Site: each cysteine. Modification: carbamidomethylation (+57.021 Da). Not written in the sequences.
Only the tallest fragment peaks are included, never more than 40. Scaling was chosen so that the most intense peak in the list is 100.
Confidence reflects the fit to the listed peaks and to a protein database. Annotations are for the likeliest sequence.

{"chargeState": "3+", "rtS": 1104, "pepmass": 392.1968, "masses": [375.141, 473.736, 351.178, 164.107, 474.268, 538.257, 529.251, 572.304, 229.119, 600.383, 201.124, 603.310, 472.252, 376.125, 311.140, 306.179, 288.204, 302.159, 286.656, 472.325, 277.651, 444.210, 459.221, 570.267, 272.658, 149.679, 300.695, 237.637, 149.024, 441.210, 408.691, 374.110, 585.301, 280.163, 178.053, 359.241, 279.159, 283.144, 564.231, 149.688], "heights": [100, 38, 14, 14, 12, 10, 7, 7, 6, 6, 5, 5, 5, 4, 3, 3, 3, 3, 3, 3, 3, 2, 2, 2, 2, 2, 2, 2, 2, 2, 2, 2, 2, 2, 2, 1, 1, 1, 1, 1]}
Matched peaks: 306.179 (y5++), 473.736 (y8++ +GYD), 538.257 (y9++ +E), 229.119 (b2+ +VE), 564.231 (b5+ +GYD), 529.251 (y9-H2O++), 201.124 (a2+)
Match: VEGYDLDHVK
Probability correct: 85%
Next best: something unlisted, 15%
Mods: none
Formula: C52H79N13O18
Calculated monoisotopic mass: 1173.5666 Da
Mass error: +1.7 ppm
Residues the ladder does not order: G3-D5, L6-K10

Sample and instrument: Sampled organism(s): Staphylococcus aureus. The peptides result from digestion with trypsin. The spectra come from LTQ Orbitrap, and fragmentation was by CID.